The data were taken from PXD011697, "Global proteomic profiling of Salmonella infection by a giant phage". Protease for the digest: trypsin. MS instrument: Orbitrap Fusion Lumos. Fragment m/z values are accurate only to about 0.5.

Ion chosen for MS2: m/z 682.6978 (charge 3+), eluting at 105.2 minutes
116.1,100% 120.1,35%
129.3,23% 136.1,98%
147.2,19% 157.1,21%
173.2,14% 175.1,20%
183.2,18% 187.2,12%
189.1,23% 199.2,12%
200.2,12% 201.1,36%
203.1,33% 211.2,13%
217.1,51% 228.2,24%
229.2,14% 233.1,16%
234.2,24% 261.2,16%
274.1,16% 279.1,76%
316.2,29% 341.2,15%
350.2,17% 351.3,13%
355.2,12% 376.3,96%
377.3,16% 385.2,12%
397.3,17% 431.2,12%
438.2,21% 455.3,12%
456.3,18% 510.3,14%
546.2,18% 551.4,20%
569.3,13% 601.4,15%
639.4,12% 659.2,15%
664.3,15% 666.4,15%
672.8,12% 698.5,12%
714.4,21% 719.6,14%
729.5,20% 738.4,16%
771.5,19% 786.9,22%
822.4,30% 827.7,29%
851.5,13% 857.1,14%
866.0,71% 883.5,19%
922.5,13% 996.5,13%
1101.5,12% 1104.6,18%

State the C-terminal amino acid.
Proline, symbol P.

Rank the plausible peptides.
  SEVDDLGKPYPLLNLIYP - 99%

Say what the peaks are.
ion	m/z
y1	116.1
imm. Y	136.1
y2	279.1
y15 2+	866.0
b2	217.1
b3	316.2
a2	189.1
b13 2+ or y6-H2O	714.4
b14 2+	771.5
b5	546.2
b10	1104.6
y2-H2O	261.2
y11 2+	666.4
b6	659.2
b11 2+ or y5-H2O	601.4
b4	431.2

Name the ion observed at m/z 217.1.
m/z: 217.1 | Ion: b2 | Description: the first 2 residues (SE), charge 1+